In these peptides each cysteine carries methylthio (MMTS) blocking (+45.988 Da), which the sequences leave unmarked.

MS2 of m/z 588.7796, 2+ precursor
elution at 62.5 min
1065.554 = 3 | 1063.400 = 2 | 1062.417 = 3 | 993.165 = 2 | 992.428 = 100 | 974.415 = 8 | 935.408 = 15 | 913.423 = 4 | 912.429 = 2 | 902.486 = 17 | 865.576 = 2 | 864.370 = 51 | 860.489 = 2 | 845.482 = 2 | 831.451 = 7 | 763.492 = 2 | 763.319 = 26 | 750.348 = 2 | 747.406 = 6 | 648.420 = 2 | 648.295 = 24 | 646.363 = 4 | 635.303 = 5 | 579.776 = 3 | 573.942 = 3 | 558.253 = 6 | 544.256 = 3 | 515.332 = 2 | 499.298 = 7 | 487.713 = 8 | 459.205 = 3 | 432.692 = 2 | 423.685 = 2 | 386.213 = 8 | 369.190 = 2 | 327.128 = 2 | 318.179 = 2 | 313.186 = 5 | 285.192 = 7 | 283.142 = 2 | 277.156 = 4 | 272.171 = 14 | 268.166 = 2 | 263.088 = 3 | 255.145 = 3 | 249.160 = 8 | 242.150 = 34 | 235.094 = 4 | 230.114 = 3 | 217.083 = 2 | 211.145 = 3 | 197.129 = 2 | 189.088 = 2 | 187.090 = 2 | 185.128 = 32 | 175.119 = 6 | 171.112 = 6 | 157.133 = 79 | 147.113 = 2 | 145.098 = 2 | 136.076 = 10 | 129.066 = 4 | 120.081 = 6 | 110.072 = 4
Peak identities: 992.43 [y9], 157.13 [a2], 864.37 [y7], 242.15 [b3], 185.13 [b2], 763.32 [y6], 648.30 [y5], 935.41 [y8], 272.17 [y2], 386.21 [y3], 487.71 [y9-H2O 2+], 974.42 [y9-H2O], 499.30 [y4], 285.19 [a4], 171.11 [LG internal], 175.12 [y1], 313.19 [b4], 235.09 [CL-CO internal], 129.07 [GA internal], 255.15 [y2-NH3], 459.21 [y8-H2O 2+], 263.09 [CL internal], 544.26 [y10-H2O 2+], 579.78 [precursor-H2O 2+], 230.11 [GAT internal], 432.69 [y7 2+], 217.08 [TD internal], 369.19 [y3-NH3], 423.69 [y7-H2O 2+], 189.09 [TD-CO internal]
Peptide call: ALGATDCLNPR, 0.99
PTMs: only the fixed ones
Chemical formula: C47H81N15O16S2
Calculated mass: 1175.5427 Da
Precursor error: +1.6 ppm
Intensity explained: 79%
Backbone bonds with an ion: 9 of 10
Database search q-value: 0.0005
Protein match: All-trans-retinol dehydrogenase [NAD(+)] ADH4 (Adh4, Q64563)
Neutral mass: 1175.545 Da
Residues whose order the peaks leave open: A1-L2

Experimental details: Species sampled: Rattus norvegicus. Recorded for this sample: strain: BXH6 recombinant inbred; material: liver; genotype: wild type. Cleaved with trypsin. Tandem mass spectra were obtained on Orbitrap Exploris 480 by means of HCD fragmentation.